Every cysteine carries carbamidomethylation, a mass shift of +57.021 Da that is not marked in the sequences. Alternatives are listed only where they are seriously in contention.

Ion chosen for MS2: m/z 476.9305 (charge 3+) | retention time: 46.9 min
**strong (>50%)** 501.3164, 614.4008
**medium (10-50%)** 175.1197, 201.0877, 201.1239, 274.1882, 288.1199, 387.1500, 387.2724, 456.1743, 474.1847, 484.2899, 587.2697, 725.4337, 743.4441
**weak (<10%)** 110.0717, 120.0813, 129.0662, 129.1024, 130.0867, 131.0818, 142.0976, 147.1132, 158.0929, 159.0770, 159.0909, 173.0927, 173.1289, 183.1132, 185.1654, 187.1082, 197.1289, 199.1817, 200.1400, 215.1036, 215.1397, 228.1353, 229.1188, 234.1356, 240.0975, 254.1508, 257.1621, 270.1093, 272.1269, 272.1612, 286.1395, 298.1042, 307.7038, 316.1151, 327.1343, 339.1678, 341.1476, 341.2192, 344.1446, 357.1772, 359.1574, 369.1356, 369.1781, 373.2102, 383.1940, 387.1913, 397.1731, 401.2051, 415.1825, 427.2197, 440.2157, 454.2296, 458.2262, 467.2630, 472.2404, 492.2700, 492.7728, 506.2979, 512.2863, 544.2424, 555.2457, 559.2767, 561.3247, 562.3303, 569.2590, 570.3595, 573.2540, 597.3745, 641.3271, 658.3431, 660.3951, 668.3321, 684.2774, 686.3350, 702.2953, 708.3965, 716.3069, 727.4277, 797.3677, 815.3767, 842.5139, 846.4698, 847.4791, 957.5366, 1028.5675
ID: ISAEADVELNLVR - 99%
Modified residues: none | Molecular formula: C61H105N17O22 | Share of listed intensity explained: 79% | Bonds covered: 12 of 12 | Species: Homo sapiens
Fragment matches: 175.12 = y1, 274.19 = y2, 387.27 = y3, 501.32 = y4, 614.40 = y5, 307.70 = y5++, 743.44 = y6, 842.51 = y7, 957.54 = y8, 1028.57 = y9, 658.34 = y12++, 201.12 = b2, 272.16 = b3, 401.21 = b4, 472.24 = b5, 587.27 = b6, 686.34 = b7, 815.38 = b8, 158.09 = y1-NH3, 257.16 = y2-NH3, 484.29 = y4-NH3, 597.37 = y5-NH3, 725.43 = y6-H2O, 183.11 = b2-H2O, 254.15 = b3-H2O, 383.19 = b4-H2O, 454.23 = b5-H2O, 569.26 = b6-H2O, 668.33 = b7-H2O, 797.37 = b8-H2O, 173.13 = a2, 373.21 = a4, 559.28 = a6, 131.08 = internal-SA-CO, 159.08 = internal-SA, 173.09 = internal-AE-CO, 187.11 = internal-DV-CO, 200.14 = internal-LN-CO, 201.09 = internal-AE, 215.10 = internal-DV, 228.14 = internal-LN, 229.12 = internal-VE, 270.11 = internal-SAE-H2O, 272.13 = internal-AEA, 286.14 = internal-ADV, 288.12 = internal-SAE, 298.10 = internal-EAD-H2O, 316.12 = internal-EAD, 339.17 = internal-ELN-H2O, 341.22 = internal-LNL, 344.14 = internal-DVE, 357.18 = internal-ELN, 359.16 = internal-SAEA, 387.15 = internal-AEAD, 415.18 = internal-EADV

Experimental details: Taxonomy: Homo sapiens. Protease used: trypsin. Fragmentation = HCD.